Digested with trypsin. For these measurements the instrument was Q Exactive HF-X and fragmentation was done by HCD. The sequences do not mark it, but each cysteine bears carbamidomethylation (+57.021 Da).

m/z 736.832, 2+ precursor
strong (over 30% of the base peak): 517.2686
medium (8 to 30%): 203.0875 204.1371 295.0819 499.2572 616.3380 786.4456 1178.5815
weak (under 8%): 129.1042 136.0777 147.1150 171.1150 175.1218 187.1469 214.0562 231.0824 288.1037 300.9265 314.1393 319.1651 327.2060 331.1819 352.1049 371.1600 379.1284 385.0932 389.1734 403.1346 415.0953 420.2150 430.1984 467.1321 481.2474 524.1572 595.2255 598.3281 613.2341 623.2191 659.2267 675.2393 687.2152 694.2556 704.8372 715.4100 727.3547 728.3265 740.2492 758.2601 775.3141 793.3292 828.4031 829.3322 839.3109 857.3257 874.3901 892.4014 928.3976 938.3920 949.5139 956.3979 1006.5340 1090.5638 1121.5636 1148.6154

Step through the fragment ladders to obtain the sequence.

The precursor sits at m/z 736.832 with charge 2+, so the neutral mass is 1471.649 Da.

y series from the C-terminal end, starting value H2O + H+ (19.018):
y1 147.1150: +128.0972 = K
y2 204.1371: +57.0221 = G
y3 319.1651: +115.0280 = D
y4 420.2150: +101.0499 = T
y5 517.2686: +97.0536 = P
y6 616.3380: +99.0694 = V
y7 715.4100: +99.0720 = V
y8 786.4456: +71.0356 = A
y9 949.5139: +163.0683 = Y
y10 1006.5340: +57.0201 = G
y11 1121.5636: +115.0296 = D
y12 1178.5815: +57.0179 = G
Last y ion to whole peptide (MH+): 294.08 = a gap consistent with M(+15.99) + M(+15.99)

Reading the b ions from the N-terminus, with a proton (1.007) as the start:
b2 295.0819: +294.0746 = a gap consistent with M(+15.99) + M(+15.99)
b3 352.1049: +57.0230 = G
b4 467.1321: +115.0272 = D
b5 524.1572: +57.0251 = G
b6 687.2152: +163.0580 = Y
b7 758.2601: +71.0449 = A
b8 857.3257: +99.0656 = V
b9 956.3979: +99.0722 = V

Putting the steps together: <gap 294.0746>GDGYAVVPTDGK. This is not a full sequence.

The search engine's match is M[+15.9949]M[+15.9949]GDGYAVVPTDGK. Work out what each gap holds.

294.0746 = M[+15.9949]M[+15.9949] (calculated 294.071)
Peptide mass: 1471.632 Da (calculated).

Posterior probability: 99%
Annotation: 147.1150 = y1; 204.1371 = y2; 319.1651 = y3; 420.2150 = y4; 517.2686 = y5; 616.3380 = y6; 715.4100 = y7; 786.4456 = y8; 949.5139 = y9; 1006.5340 = y10; 1121.5636 = y11; 1178.5815 = y12; 295.0819 = b2; 352.1049 = b3; 467.1321 = b4; 524.1572 = b5; 687.2152 = b6; 758.2601 = b7; 857.3257 = b8; 956.3979 = b9; 129.1042 = y1-H2O; 499.2572 = y5-H2O; 598.3281 = y6-H2O; 231.0824 = b2-CH4SO; 288.1037 = b3-CH4SO; 403.1346 = b4-CH4SO; 623.2191 = b6-CH4SO; 694.2556 = b7-CH4SO; 740.2492 = b7-H2O; 793.3292 = b8-CH4SO; 839.3109 = b8-H2O; 892.4014 = b9-CH4SO; 938.3920 = b9-H2O; 659.2267 = a6; 829.3322 = a8; 928.3976 = a9; 704.8372 = precursor-CH4SO++; 728.3265 = precursor-NH3++; 171.1150 = int AV; 314.1393 = int PTD; 371.1600 = int PTDG; 136.0777 = imm Y